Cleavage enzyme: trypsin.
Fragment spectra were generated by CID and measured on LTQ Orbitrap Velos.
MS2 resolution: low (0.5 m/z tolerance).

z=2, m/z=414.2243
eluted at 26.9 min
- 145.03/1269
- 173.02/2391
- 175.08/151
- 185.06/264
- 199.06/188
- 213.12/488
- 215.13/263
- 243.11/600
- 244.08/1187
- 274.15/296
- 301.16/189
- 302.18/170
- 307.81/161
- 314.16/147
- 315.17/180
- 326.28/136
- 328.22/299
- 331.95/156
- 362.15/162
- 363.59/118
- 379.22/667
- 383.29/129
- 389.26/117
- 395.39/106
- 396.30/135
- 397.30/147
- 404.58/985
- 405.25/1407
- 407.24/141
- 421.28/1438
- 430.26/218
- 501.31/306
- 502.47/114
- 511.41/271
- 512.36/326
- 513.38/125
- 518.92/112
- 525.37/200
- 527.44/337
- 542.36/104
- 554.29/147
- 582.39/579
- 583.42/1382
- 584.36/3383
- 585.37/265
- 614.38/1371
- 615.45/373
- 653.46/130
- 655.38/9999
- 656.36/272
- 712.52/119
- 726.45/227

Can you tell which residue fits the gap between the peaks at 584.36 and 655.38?
Measured gap 71.02 versus residue mass 71.04: a match to alanine (A).

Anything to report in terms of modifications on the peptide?
No modification to report.

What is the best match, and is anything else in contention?
1) TAAYFVR	99%

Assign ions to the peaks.
a2 = 145.03, b2 = 173.02, b3 = 244.08, y2 = 274.15, y5^2 = 328.22, a4 = 379.22, precursor-H2O^2 = 405.25, y3 = 421.28, y4 = 584.36, y4 13C = 585.37, y5 = 655.38, y5 13C = 656.36, y6 = 726.45

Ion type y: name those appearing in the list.
y2, y3, y4, y5 and y6.

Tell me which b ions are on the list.
b2 and b3.